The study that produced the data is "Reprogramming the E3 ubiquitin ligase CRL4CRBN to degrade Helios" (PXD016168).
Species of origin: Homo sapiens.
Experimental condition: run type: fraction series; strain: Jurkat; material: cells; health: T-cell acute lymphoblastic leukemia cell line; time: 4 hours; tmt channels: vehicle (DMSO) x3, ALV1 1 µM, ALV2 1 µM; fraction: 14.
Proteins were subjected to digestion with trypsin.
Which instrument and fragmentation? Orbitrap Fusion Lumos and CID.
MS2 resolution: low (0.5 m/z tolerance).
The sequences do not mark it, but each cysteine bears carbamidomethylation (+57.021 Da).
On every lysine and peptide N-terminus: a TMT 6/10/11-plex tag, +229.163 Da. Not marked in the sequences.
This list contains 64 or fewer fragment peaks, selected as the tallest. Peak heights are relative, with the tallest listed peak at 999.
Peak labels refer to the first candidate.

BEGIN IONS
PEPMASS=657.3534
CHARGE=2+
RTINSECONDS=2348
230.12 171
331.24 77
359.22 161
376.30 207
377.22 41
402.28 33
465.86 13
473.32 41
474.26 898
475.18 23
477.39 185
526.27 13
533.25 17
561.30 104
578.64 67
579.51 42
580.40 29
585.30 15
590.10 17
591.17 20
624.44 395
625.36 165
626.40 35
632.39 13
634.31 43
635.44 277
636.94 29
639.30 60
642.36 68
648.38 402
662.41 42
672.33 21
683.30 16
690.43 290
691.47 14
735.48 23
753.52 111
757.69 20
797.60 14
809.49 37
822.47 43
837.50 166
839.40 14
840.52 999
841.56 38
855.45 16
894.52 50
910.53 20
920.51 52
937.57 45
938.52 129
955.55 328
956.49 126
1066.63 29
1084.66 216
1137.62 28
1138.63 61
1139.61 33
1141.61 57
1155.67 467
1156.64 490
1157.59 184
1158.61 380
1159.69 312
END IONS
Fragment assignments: 376.30 is y1+, 477.39 is y2+, 624.44 is y3+, 753.52 is y4+, 840.52 is y5+, 955.55 is y6+, 359.22 is b1+, 474.26 is b2+, 561.30 is b3+, 690.43 is b4+, 837.50 is b5+, 938.52 is b6+, 735.48 is y4-H2O+, 822.47 is y5-H2O+, 937.57 is y6-H2O+, 672.33 is b4-H2O+, 920.51 is b6-H2O+, 331.24 is a1+, 662.41 is a4+, 809.49 is a5+, 910.53 is a6+, 648.38 is parent-H2O++, 475.18 is b2+ M+1, 625.36 is y3+ M+1, 691.47 is b4+ M+1, 841.56 is y5+ M+1, 956.49 is y6+ M+1
Best match: EDSEFTK, 99%
PTMs: only the fixed ones | Elemental formula: C52[13C]8H94N10[15N]2O20 | Error: +0.5 ppm | Bonds covered: 6 of 6 | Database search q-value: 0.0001 | Organism: Homo sapiens